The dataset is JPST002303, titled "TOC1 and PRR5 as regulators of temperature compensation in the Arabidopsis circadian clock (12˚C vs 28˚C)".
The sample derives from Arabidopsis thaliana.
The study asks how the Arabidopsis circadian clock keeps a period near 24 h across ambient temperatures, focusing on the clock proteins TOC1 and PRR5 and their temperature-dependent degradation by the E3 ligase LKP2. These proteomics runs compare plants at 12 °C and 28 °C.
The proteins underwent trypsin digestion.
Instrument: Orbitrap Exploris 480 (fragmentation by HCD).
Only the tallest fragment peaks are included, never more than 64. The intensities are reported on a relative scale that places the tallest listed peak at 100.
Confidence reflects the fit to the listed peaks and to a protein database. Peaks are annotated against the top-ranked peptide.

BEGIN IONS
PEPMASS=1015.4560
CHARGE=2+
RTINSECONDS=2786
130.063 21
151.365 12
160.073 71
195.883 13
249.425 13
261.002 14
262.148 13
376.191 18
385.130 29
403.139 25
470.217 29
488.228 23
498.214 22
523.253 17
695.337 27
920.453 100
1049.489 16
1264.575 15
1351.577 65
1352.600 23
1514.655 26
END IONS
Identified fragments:
262.148  y2
376.191  y3
385.130  b4-H2O
403.139  b4
498.214  b5-H2O
523.253  y4
695.337  y6
920.453  y8
1049.489  y9
1264.575  y11
1514.655  y13
Peptide: ETGDIYSTNEPQTAFNSR (0.90)
Modifications: none; Chemical formula: C85H128N24O34; Monoisotopic mass: 2028.9025 Da; Precursor error: -2.5 ppm; Explained intensity: 52%; Backbone bonds with an ion: 9 of 17; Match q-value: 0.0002; Observed mass: 2028.897 Da; Order taken from the database: E1-D4, Y6-S7, T8-N9, P11-Q12, T13-A14, S17-R18